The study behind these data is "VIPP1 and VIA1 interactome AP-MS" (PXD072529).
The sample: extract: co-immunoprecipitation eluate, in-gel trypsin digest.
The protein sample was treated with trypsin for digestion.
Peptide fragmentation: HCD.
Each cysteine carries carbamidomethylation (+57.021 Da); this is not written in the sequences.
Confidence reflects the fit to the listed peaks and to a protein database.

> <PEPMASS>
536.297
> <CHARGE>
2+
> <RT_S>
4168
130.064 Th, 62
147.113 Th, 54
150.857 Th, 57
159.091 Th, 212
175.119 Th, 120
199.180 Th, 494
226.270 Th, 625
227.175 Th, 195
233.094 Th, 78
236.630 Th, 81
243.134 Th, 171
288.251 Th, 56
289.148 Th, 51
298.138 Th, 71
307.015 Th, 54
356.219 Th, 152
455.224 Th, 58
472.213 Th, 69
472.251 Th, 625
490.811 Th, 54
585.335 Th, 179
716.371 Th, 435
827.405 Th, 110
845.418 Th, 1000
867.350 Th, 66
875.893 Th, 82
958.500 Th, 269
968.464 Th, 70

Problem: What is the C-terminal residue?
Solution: R, arginine.

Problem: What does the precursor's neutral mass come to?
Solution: M = (m/z − 1.00728) × 2 = 1070.579 Da.

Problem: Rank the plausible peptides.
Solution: ILEMIPAER, probability 99%

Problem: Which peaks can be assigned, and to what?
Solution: 175.119 [y1], 199.180 [a2], 227.175 [b2], 236.630 [y4^2+], 243.134 [internal-LE], 298.138 [internal-PAE], 356.219 [b3], 455.224 [y4-17], 472.251 [y4], 585.335 [y5], 716.371 [y6], 827.405 [y7-18], 845.418 [y7], 958.500 [y8]

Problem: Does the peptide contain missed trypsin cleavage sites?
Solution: No.